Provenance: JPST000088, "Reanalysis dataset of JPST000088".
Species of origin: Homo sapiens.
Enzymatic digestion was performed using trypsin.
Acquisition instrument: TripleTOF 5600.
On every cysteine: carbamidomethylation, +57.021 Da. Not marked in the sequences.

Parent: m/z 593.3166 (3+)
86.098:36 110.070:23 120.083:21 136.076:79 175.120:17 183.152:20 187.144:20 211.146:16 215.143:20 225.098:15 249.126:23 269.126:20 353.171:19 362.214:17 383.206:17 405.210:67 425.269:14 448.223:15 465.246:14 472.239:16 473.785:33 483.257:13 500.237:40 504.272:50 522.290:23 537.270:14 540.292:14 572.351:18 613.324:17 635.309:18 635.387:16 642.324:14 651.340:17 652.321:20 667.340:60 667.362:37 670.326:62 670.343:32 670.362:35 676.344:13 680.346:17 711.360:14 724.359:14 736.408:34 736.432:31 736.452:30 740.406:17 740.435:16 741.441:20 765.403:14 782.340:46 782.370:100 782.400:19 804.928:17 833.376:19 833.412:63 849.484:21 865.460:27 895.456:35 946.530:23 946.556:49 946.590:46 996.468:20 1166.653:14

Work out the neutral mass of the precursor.
The calculation (m/z − 1.00728) × 3 returns 1776.928 Da.

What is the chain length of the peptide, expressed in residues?
A total of 15 residues.

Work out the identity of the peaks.
86.098 is immonium L/I, 136.076 is immonium Y, 175.120 is y1, 187.144 is a2, 215.143 is b2, 269.126 is PNG internal, 383.206 is b3-18, 405.210 is y3, 448.223 is y7(2+), 483.257 is PNGLT internal, 504.272 is y4, 652.321 is b6-17, 667.340 is y5, 680.346 is y12-18(2+), 765.403 is b7-17, 782.370 is y6, 782.400 is y13(2+), 865.460 is b8-18, 895.456 is y7

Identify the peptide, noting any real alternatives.
ITWPNGLTLDYVTER
Assignment confidence: 0.90